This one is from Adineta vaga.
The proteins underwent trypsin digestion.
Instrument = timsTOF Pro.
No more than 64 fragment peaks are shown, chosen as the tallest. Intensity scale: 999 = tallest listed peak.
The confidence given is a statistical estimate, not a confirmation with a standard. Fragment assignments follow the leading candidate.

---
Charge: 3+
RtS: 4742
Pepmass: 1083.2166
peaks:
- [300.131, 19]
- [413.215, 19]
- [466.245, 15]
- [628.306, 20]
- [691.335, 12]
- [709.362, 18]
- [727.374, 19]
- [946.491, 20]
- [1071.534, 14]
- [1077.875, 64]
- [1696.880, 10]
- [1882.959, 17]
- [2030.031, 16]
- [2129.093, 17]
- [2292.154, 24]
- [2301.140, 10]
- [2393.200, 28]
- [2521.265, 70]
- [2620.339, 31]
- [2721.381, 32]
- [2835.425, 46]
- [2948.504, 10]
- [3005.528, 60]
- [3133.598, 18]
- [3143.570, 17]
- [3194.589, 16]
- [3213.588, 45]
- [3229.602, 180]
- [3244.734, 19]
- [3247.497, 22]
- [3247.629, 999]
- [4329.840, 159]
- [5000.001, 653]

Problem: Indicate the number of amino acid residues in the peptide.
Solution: It has 28 residues.

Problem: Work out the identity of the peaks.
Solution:
y4	466.25
y15	1696.88
y16	1882.96
y17	2030.03
y18	2129.09
y19	2292.15
y20	2393.20
y21	2521.27
y22	2620.34
y23	2721.38
y24	2835.43
y25	2948.50
y26	3005.53
y27	3133.60
b3	300.13
b4	413.22
b6	628.31
b7	727.37
b19	2301.14
b7-H2O	709.36
precursor	3247.63

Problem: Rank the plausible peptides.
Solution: NQGLNTVQTYVFWNIHEQKPGVLDFSGR (0.99)